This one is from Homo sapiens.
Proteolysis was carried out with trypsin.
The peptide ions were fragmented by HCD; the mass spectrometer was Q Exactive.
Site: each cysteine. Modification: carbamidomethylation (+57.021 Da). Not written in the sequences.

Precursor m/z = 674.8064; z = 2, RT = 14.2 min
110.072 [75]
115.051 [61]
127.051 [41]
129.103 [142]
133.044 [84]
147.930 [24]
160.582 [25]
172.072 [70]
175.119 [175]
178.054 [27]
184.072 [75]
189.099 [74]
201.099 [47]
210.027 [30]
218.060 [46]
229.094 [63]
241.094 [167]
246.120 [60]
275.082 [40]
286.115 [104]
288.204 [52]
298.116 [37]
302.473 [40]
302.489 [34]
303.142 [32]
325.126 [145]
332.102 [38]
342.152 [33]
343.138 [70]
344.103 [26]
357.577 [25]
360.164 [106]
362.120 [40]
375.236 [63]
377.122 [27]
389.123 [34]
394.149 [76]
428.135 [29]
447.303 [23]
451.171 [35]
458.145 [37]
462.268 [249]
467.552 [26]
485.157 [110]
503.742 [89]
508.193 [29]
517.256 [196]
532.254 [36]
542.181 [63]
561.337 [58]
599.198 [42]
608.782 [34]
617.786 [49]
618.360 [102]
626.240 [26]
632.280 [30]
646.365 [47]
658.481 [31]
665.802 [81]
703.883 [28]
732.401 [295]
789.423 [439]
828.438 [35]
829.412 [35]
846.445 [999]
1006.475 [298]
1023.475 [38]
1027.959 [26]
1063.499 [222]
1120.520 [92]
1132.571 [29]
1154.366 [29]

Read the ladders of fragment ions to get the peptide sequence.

From precursor m/z 674.8064 and charge 2+, the neutral mass comes to 1347.598 Da.

y series, C-terminal end first, starting from the mass of water plus a proton (19.018):
y1 175.119: +156.101 = R
y2 288.204: +113.085 = L/I
y3 375.236: +87.032 = S
y4 462.268: +87.032 = S
y5 561.337: +99.069 = V
y6 618.360: +57.023 = G
y? 732.401: +114.041 = maybe N, or G + G
y? 789.423: +57.022 = G
y? 846.445: +57.022 = G
y? 1006.475: +160.030 = C(+57.02)
y? 1063.499: +57.024 = G
y? 1120.520: +57.021 = G
Taking the last y ion from MH+ leaves 228.09 = tentatively M + P, or N + N, order unknown

b series, N-terminal end first, starting from the mass of a proton (1.007):
b? 115.051: +114.044 = maybe N, or G + G
b? 172.072: +57.021 = G
b? 229.094: +57.022 = G
b? 286.115: +57.021 = G
b? 343.138: +57.023 = G

Putting the steps together: [114.044 Da]GGGGCGG[114.041 Da]GVSSLR. This is not a full sequence. L = Leu or Ile.

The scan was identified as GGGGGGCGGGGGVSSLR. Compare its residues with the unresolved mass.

114.044: GG, 114.043 by calculation
114.041: GG, 114.043 by calculation
Total: 1347.595 Da calculated, 1347.598 Da from the precursor.

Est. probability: 0.99
Annotated peaks: 175.119 y1, 288.204 y2, 375.236 y3, 462.268 y4, 561.337 y5, 618.360 y6, 732.401 y8, 789.423 y9, 846.445 y10, 1006.475 y11, 503.742 y11^2+, 1063.499 y12, 532.254 y12^2+, 1120.520 y13, 617.786 y15^2+, 115.051 b2, 172.072 b3, 229.094 b4, 286.115 b5, 343.138 b6, 828.438 y10-H2O, 829.412 y10-NH3, 608.782 y15-H2O^2+, 325.126 b6-H2O, 485.157 b7-H2O, 542.181 b8-H2O, 599.198 b9-H2O, 201.099 a4, 665.802 precursor-H2O^2+, 218.060 GC internal, 275.082 GGC internal, 332.102 GGGC internal, 133.044 C(cam) immonium